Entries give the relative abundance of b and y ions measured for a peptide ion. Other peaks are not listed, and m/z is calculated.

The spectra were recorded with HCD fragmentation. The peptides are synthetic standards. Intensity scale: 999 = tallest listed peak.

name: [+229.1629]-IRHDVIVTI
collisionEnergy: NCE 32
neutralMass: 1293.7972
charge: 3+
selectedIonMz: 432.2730
mass 132.102; relInt 230; annotation y1
mass 233.150; relInt 190; annotation y2
mass 318.711; relInt 20; annotation b3^2
mass 376.224; relInt 679; annotation b4^2
mass 425.758; relInt 649; annotation b5^2
mass 482.301; relInt 999; annotation b6^2
mass 499.355; relInt 10; annotation b2
mass 531.835; relInt 519; annotation b7^2
mass 582.359; relInt 80; annotation b8^2
mass 751.441; relInt 30; annotation b4
mass 850.510; relInt 60; annotation b5
mass 963.594; relInt 70; annotation b6

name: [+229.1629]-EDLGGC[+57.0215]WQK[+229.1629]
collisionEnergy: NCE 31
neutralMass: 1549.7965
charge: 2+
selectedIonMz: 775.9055
mass 359.213; relInt 250; annotation b1
mass 376.276; relInt 450; annotation y1
mass 474.240; relInt 999; annotation b2
mass 504.334; relInt 250; annotation y2
mass 587.324; relInt 250; annotation b3
mass 644.345; relInt 150; annotation b4
mass 690.414; relInt 200; annotation y3
mass 701.367; relInt 100; annotation b5
mass 850.444; relInt 100; annotation y4
mass 861.397; relInt 250; annotation b6
mass 907.466; relInt 150; annotation y5
mass 964.487; relInt 350; annotation y6
mass 1047.477; relInt 150; annotation b7
mass 1077.571; relInt 500; annotation y7
mass 1175.535; relInt 200; annotation b8
mass 1192.598; relInt 250; annotation y8

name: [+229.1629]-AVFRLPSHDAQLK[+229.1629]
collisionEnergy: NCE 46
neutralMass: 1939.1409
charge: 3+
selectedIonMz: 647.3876
mass 301.207; relInt 813; annotation b1
mass 352.226; relInt 346; annotation b4^2
mass 376.276; relInt 999; annotation y1
mass 400.276; relInt 866; annotation b2
mass 408.768; relInt 27; annotation b5^2
mass 457.295; relInt 53; annotation b6^2
mass 470.774; relInt 67; annotation y6^2
mass 489.360; relInt 519; annotation y2
mass 500.811; relInt 67; annotation b7^2
mass 514.290; relInt 27; annotation y7^2
mass 547.344; relInt 426; annotation b3
mass 562.817; relInt 40; annotation y8^2
mass 569.340; relInt 93; annotation b8^2
mass 617.418; relInt 253; annotation y3
mass 619.359; relInt 40; annotation y9^2
mass 626.854; relInt 919; annotation b9^2
mass 662.372; relInt 173; annotation b10^2
mass 688.456; relInt 559; annotation y4
mass 697.409; relInt 27; annotation y10^2
mass 703.445; relInt 146; annotation b4
mass 726.401; relInt 173; annotation b11^2
mass 803.482; relInt 320; annotation y5
mass 940.541; relInt 93; annotation y6
mass 1000.614; relInt 67; annotation b7
mass 1027.573; relInt 80; annotation y7
mass 1124.626; relInt 160; annotation y8
mass 1237.710; relInt 53; annotation y9
mass 1252.700; relInt 186; annotation b9

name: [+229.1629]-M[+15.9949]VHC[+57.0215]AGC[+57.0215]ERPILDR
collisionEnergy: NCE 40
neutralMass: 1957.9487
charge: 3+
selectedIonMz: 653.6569
mass 175.119; relInt 999; annotation y1
mass 290.146; relInt 50; annotation y2
mass 307.170; relInt 10; annotation b3^2
mass 377.206; relInt 70; annotation b1
mass 385.238; relInt 70; annotation y6^2
mass 387.185; relInt 20; annotation b4^2
mass 403.230; relInt 60; annotation y3
mass 422.704; relInt 10; annotation b5^2
mass 449.759; relInt 20; annotation y7^2
mass 476.274; relInt 40; annotation b2
mass 516.314; relInt 20; annotation y4
mass 558.285; relInt 20; annotation y9^2
mass 593.803; relInt 80; annotation y10^2
mass 613.367; relInt 370; annotation y5
mass 673.819; relInt 70; annotation y11^2
mass 742.348; relInt 120; annotation y12^2
mass 769.468; relInt 20; annotation y6
mass 791.883; relInt 120; annotation y13^2

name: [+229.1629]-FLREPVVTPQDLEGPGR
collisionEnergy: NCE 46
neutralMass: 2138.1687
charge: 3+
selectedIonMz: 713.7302
mass 165.100; relInt 20; annotation y3^2
mass 175.119; relInt 420; annotation y1
mass 232.140; relInt 30; annotation y2
mass 323.716; relInt 290; annotation b3^2
mass 329.193; relInt 160; annotation y3
mass 377.239; relInt 440; annotation b1
mass 386.215; relInt 999; annotation y4
mass 388.237; relInt 130; annotation b4^2
mass 436.763; relInt 190; annotation b5^2
mass 486.297; relInt 170; annotation b6^2
mass 490.323; relInt 290; annotation b2
mass 515.257; relInt 110; annotation y5
mass 535.832; relInt 110; annotation b7^2
mass 586.355; relInt 80; annotation b8^2
mass 628.341; relInt 579; annotation y6
mass 646.424; relInt 80; annotation b3
mass 698.911; relInt 20; annotation b10^2
mass 743.368; relInt 170; annotation y7
mass 756.425; relInt 110; annotation b11^2
mass 775.466; relInt 60; annotation b4
mass 871.427; relInt 100; annotation y8
mass 968.480; relInt 240; annotation y9
mass 971.588; relInt 90; annotation b6
mass 1069.527; relInt 30; annotation y10
mass 1070.656; relInt 30; annotation b7
mass 1168.596; relInt 40; annotation y11
mass 1171.704; relInt 20; annotation b8
mass 1364.717; relInt 40; annotation y13
mass 1511.842; relInt 20; annotation b11

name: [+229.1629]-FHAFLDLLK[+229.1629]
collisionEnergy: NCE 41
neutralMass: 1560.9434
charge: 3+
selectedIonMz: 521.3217
mass 257.652; relInt 999; annotation b2^2
mass 293.171; relInt 599; annotation b3^2
mass 366.705; relInt 170; annotation b4^2
mass 376.276; relInt 809; annotation y1
mass 377.239; relInt 380; annotation b1
mass 423.247; relInt 20; annotation b5^2
mass 480.761; relInt 180; annotation b6^2
mass 489.360; relInt 639; annotation y2
mass 514.298; relInt 939; annotation b2
mass 585.335; relInt 689; annotation b3
mass 602.444; relInt 290; annotation y3
mass 717.471; relInt 300; annotation y4
mass 732.403; relInt 150; annotation b4
mass 830.555; relInt 80; annotation y5
mass 845.487; relInt 20; annotation b5
mass 960.514; relInt 80; annotation b6
mass 977.623; relInt 10; annotation y6

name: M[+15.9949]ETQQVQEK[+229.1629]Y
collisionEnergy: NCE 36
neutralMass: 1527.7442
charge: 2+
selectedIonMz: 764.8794
mass 277.085; relInt 539; annotation b2
mass 378.133; relInt 280; annotation b3
mass 539.339; relInt 589; annotation y2
mass 668.382; relInt 400; annotation y3
mass 796.440; relInt 999; annotation y4
mass 895.509; relInt 979; annotation y5
mass 1023.567; relInt 440; annotation y6
mass 1252.673; relInt 190; annotation y8

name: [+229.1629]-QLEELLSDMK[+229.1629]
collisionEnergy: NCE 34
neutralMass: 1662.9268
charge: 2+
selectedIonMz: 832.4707
mass 358.229; relInt 719; annotation b1
mass 376.276; relInt 290; annotation y1
mass 471.313; relInt 320; annotation b2
mass 507.316; relInt 999; annotation y2
mass 600.355; relInt 320; annotation b3
mass 622.343; relInt 120; annotation y3
mass 709.375; relInt 340; annotation y4
mass 729.398; relInt 460; annotation b4
mass 822.459; relInt 390; annotation y5
mass 842.482; relInt 440; annotation b5
mass 935.543; relInt 110; annotation y6
mass 955.566; relInt 430; annotation b6
mass 1042.598; relInt 80; annotation b7
mass 1064.586; relInt 150; annotation y7
mass 1157.625; relInt 739; annotation b8
mass 1193.629; relInt 150; annotation y8
mass 1306.713; relInt 420; annotation y9